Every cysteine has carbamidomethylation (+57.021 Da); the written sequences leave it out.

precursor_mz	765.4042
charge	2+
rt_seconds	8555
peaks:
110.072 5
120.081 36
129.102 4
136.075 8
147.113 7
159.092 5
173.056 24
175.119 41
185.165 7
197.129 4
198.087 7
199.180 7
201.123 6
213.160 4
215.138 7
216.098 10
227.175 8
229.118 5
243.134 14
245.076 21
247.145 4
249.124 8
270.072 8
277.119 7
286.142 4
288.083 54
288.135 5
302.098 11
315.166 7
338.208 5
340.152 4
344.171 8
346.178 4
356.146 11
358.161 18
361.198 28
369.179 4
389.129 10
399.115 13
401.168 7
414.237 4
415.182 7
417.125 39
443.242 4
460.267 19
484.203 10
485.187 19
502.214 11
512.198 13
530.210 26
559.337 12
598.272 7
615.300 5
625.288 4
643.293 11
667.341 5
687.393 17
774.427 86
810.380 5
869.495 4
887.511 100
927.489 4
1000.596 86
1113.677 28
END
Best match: DGDELLLSQVVWR
Reliability: 0.99
Modified residues: none
Error: +3.5 ppm
Share of listed intensity explained: 81%
Cleavages seen: 11 of 12
Source protein: Histidine acid phosphatase (pho-14, O17373)
Position in protein: 49-61
Taxon: Caenorhabditis elegans
Measured neutral mass: 1528.794 Da
Order not shown by the fragments: D1-G2
Assignments:
- 159.092: immonium W
- 173.056: b2+
- 175.119: y1+
- 198.087: internal SQ-H2O
- 199.180: internal LL-CO
- 201.123: internal LS
- 215.138: internal EL-CO
- 216.098: internal SQ
- 227.175: internal LL
- 243.134: internal EL
- 245.076: internal DE
- 270.072: b3-H2O+
- 288.083: b3+
- 302.098: internal GDE
- 315.166: internal SQV
- 340.152: internal DEL-H2O
- 344.171: y2-NH3+
- 358.161: internal DEL
- 361.198: y2+
- 389.129: a4+
- 399.115: b4-H2O+
- 414.237: internal SQVV
- 415.182: internal GDEL
- 417.125: b4+
- 443.242: y3-NH3+
- 460.267: y3+
- 502.214: a5+
- 512.198: b5-H2O+
- 530.210: b5+
- 559.337: y4+
- 615.300: a6+
- 625.288: b6-H2O+
- 643.293: b6+
- 687.393: y5+
- 774.427: y6+
- 869.495: y7-H2O+
- 887.511: y7+
- 1000.596: y8+
- 1113.677: y9+

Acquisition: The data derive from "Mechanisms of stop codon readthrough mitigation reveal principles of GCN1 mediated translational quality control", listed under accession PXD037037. Species listed for the study: Caenorhabditis elegans and Homo sapiens. The protease here was trypsin. Spectra were acquired by HCD fragmentation; the instrument was Q Exactive HF.